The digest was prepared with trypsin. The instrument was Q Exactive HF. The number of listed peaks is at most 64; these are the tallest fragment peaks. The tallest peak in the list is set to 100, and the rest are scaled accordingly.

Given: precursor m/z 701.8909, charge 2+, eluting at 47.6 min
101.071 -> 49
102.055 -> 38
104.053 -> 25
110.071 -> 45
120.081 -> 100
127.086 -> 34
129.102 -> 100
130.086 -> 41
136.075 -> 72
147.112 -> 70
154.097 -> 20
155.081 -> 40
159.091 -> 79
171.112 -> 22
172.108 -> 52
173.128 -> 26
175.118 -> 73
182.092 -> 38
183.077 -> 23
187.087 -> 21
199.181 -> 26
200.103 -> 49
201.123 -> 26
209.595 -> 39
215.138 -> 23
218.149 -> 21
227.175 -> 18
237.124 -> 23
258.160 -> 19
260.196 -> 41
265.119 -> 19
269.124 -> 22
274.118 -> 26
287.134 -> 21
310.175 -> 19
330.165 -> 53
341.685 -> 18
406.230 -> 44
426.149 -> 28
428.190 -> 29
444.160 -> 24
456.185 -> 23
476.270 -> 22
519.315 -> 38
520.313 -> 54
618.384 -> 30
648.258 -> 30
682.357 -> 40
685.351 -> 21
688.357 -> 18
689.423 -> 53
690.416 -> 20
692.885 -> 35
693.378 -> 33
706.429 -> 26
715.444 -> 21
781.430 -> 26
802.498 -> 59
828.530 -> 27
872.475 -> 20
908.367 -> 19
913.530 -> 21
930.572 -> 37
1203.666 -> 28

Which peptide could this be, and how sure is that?
QASWQLAVLSTAK
Confidence: very strong, 99%

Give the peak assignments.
{"101.071": "a1", "129.102": "y1-H2O", "130.086": "y1-NH3", "147.112": "y1", "159.091": "immonium W", "172.108": "a2", "182.092": "b2-H2O", "183.077": "b2-NH3", "200.103": "b2", "201.123": "y2-NH3", "218.149": "y2", "269.124": "b3-H2O", "287.134": "b3", "406.230": "y4", "456.185": "b4-NH3", "519.315": "y5", "618.384": "y6", "689.423": "y7", "692.885": "precursor-H2O++", "693.378": "precursor-NH3++", "802.498": "y8", "913.530": "y9-NH3", "930.572": "y9", "1203.666": "y11"}

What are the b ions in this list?
b2 and b3.

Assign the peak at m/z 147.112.
m/z 147.112 is identified as y1, representing the last residue (K), charge 1+.

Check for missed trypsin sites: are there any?
None.